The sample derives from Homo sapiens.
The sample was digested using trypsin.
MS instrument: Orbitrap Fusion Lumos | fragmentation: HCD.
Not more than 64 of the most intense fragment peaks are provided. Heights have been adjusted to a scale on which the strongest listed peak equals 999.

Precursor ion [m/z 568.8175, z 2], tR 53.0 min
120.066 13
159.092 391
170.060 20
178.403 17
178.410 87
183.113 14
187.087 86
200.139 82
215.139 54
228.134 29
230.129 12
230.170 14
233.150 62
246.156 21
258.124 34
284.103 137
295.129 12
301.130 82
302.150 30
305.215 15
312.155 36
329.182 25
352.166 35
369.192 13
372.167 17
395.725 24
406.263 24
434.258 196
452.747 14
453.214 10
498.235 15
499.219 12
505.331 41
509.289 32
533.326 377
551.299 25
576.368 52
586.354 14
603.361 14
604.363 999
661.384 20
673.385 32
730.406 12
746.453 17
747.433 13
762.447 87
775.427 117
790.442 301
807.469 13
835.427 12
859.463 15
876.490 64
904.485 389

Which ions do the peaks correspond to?
120.066 (y1), 159.092 (immonium W), 200.139 (internal-NL-CO), 215.139 (y2-H2O), 228.134 (internal-NL), 230.129 (internal-AW-CO), 233.150 (y2), 258.124 (internal-AW), 301.130 (internal-WN), 305.215 (intact tag), 329.182 (y3-H2O), 372.167 (internal-AWN), 406.263 (a1), 434.258 (b1), 505.331 (a2), 533.326 (b2), 576.368 (a3), 586.354 (b3-H2O), 604.363 (b3), 762.447 (a4), 790.442 (b4), 876.490 (a5), 904.485 (b5)

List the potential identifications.
[TMTpro]-EVAWNLT - very strong